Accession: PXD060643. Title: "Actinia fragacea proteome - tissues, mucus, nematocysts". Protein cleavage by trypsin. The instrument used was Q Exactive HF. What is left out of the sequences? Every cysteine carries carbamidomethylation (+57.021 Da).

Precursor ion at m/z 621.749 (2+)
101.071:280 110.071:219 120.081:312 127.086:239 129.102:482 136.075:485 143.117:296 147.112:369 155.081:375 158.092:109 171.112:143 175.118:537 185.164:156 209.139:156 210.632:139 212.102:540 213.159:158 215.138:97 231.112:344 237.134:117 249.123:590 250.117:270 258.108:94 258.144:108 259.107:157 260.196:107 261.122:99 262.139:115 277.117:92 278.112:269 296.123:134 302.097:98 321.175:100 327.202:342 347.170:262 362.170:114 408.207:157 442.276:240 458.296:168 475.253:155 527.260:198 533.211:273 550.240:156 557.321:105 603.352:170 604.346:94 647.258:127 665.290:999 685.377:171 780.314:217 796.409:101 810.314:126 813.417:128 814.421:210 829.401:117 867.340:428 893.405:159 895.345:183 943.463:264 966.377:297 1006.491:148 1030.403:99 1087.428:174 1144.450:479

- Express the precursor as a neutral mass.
  The m/z less the proton mass (1.00728), all multiplied by 2, is 1241.483 Da.

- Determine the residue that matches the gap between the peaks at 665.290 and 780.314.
  Subtraction gives 115.024, which matches the residue mass of aspartate (D) (115.027).

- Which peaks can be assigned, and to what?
  immonium F: 120.081
y1-H2O: 129.102
y1: 147.112
a2: 249.123
b2-H2O: 259.107
b2: 277.117
internal-ADD: 302.097
y3: 321.175
y4: 408.207
y6: 665.290
y7: 780.314
y8: 895.345
y9: 966.377

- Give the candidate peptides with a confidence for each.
  EFADDPCSSSK, probability 0.99

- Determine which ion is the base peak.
  The peak at m/z 665.290 is y6: the last 6 residues (PCSSSK), charge 1+.